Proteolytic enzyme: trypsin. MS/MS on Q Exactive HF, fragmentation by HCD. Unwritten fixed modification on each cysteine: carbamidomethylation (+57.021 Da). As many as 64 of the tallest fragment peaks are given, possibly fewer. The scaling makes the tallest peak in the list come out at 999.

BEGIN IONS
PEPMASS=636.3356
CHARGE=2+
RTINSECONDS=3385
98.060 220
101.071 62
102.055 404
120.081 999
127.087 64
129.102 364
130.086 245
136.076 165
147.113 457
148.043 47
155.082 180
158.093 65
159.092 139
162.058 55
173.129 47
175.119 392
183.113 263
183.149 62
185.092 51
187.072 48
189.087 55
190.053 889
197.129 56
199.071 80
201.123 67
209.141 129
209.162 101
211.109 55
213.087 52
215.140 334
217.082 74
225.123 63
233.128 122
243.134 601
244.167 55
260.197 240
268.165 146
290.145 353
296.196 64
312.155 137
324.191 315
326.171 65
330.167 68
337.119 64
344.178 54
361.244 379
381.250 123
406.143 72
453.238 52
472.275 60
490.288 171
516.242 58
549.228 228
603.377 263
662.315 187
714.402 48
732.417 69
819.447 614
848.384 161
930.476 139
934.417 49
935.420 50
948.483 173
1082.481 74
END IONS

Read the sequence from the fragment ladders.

The uncharged mass of the precursor at m/z 636.3356 (2+) is 1270.657 Da.

Reading from the C-terminal end, the y series starts at water plus a proton (19.018):
y1 147.113: +128.095 = K
y2 260.197: +113.084 = L/I
y3 361.244: +101.047 = T
y4 490.288: +129.044 = E
y5 603.377: +113.089 = L/I
y6 732.417: +129.040 = E
y7 819.447: +87.030 = S
y8 948.483: +129.036 = E
Last y -> MH+ (whole peptide): 323.18 = a gap that this step does not resolve

b fragments, read from the N-terminus, starting with one proton (1.007):
b 211.109: +210.102 = a gap that this step does not resolve
b 324.191: +113.082 = L/I
b 453.238: +129.047 = E

From these steps alone: {210.102}LESELETLK. Read L as L or I.

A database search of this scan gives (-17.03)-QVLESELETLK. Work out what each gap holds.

210.102 = (-17.03)-QV (calculated 210.100)
Calculated mass 1270.666 Da; observed 1270.657 Da.

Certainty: 0.99
Matched peaks: 101.071: imm(Q) | 102.055: imm(E) | 129.102: y1-H2O | 130.086: y1-NH3 | 147.113: y1 | 183.113: a2 | 211.109: b2 | 260.197: y2 | 296.196: a3 | 312.155: int. LES-H2O | 324.191: b3 | 330.167: int. LES | 361.244: y3 | 453.238: b4 | 472.275: y4-H2O | 490.288: y4 | 603.377: y5 | 714.402: y6-H2O | 732.417: y6 | 819.447: y7 | 930.476: y8-H2O | 948.483: y8